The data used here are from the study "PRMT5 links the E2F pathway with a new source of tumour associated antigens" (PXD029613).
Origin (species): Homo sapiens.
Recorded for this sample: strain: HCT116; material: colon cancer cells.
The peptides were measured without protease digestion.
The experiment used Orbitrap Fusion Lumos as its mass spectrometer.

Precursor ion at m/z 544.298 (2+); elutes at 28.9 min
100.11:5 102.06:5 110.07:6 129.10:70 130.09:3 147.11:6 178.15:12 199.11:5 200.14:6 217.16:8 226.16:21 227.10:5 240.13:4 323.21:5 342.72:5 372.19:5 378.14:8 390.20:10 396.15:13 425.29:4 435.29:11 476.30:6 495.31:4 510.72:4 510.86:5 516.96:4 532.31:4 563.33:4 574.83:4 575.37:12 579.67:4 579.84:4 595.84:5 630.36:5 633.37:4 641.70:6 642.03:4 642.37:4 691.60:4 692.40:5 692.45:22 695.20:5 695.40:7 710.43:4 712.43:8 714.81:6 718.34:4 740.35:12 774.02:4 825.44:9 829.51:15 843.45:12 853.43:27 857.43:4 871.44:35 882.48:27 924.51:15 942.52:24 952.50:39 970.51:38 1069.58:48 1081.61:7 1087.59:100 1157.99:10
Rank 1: EEHPKHLVV [very strong, 98%]
PTMs: none
Chemical formula: C49H78N14O14
Intensity explained: 48%
Bond coverage: 4 of 8
Protein match: Beta-1,4-galactosyltransferase 4 (B4GALT4, O60513)
Protein positions: 209-217
Protein's organism: Homo sapiens
Measured neutral mass: 1086.581 Da
Order taken from the database: P4-L7
Peaks accounted for:
217.16 → y2
692.45 → y6
829.51 → y7
396.15 → b3
871.44 → b7
970.51 → b8
378.14 → b3-H2O
740.35 → b6-H2O
853.43 → b7-H2O
952.50 → b8-H2O
102.06 → a1
843.45 → a7
942.52 → a8
1087.59 → precursor
476.30 → int(PKHL)
575.37 → int(PKHLV)
110.07 → Imm-H